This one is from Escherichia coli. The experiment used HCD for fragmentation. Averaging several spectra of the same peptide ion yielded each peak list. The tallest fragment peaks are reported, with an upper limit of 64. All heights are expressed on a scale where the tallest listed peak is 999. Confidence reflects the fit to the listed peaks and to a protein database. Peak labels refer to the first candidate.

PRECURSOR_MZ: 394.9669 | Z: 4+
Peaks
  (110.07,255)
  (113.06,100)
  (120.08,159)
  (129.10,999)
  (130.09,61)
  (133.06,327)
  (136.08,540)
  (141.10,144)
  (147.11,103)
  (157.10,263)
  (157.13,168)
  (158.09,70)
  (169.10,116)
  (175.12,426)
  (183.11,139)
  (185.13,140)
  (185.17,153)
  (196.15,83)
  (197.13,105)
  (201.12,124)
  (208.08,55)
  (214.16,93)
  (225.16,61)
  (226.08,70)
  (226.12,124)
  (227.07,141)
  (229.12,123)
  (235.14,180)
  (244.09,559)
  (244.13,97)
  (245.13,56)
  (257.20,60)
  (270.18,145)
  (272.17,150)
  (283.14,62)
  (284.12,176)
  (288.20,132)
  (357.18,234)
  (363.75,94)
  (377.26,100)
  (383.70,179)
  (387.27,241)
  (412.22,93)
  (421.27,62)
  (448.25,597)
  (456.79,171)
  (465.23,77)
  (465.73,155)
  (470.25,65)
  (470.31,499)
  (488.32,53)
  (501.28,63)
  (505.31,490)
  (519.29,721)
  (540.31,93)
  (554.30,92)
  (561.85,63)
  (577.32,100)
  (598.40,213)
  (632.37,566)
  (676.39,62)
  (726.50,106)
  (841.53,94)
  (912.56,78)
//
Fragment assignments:
m/z 158.09: y1-NH3
m/z 175.12: y1
m/z 201.12: a2
m/z 229.12: b2
m/z 284.12: PAD internal
m/z 288.20: y2
m/z 357.18: b3
m/z 363.75: y6-H3PO4^2+
m/z 387.27: y3
m/z 412.22: PADK internal
m/z 421.27: y7-H3PO4^2+
m/z 456.79: y8-H3PO4^2+
m/z 470.31: y4-H3PO4
m/z 505.31: y9-H3PO4^2+
m/z 540.31: PADKK internal
m/z 554.30: y9^2+
m/z 561.85: y10-H3PO4^2+
m/z 598.40: y5-H3PO4
m/z 726.50: y6-H3PO4
m/z 841.53: y7-H3PO4
m/z 912.56: y8-H3PO4
Top hit: LDQLPADKKT[+79.9663]VLR
Chance of being right: 0.99
Not ruled out: nothing close
Elemental formula: C66H118N19O23P; Bond coverage: 6 of 12; From protein: Superoxide dismutase [Mn] (sodA, P00448); Species: Escherichia coli; Order taken from the database: L1-D2, P5-T10